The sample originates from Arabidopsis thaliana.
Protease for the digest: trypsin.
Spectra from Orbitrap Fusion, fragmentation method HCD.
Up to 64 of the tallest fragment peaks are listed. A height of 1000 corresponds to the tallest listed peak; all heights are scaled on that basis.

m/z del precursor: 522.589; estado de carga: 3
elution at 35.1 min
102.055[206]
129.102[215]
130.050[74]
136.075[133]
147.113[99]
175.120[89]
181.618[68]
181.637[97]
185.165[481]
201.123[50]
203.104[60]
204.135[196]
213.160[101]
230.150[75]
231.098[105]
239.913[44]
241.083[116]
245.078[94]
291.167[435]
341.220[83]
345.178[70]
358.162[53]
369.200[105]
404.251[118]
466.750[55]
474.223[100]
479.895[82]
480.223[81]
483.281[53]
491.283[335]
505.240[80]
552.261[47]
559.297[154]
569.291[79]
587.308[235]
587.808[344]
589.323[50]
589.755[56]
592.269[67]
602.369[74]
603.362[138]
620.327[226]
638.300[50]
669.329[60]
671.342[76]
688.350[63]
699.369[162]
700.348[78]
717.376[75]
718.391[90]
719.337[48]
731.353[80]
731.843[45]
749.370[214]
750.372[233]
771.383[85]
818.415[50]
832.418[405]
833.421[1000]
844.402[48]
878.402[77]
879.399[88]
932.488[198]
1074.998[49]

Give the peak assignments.
147.113 y1+ | 204.135 y2+ | 291.167 y3+ | 404.251 y4+ | 491.283 y5+ | 620.327 y6+ | 749.370 y7+ | 230.150 b2+ | 345.178 b3+ | 474.223 b4+ | 587.308 b5+ | 688.350 b6+ | 638.300 b11++ | 129.102 y1-H2O+ | 731.353 y7-H2O+ | 569.291 b5-H2O+ | 358.162 int DEL | 102.055 imm E

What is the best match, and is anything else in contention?
TKDELTEEESLSGK (confidence 99%)

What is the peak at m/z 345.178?
That peak, m/z 345.178, is b3+: the first 3 residues (TKD), charge 1+.

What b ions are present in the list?
b2, b3, b4, b5, b6 and b11.

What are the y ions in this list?
y1, y2, y3, y4, y5, y6 and y7.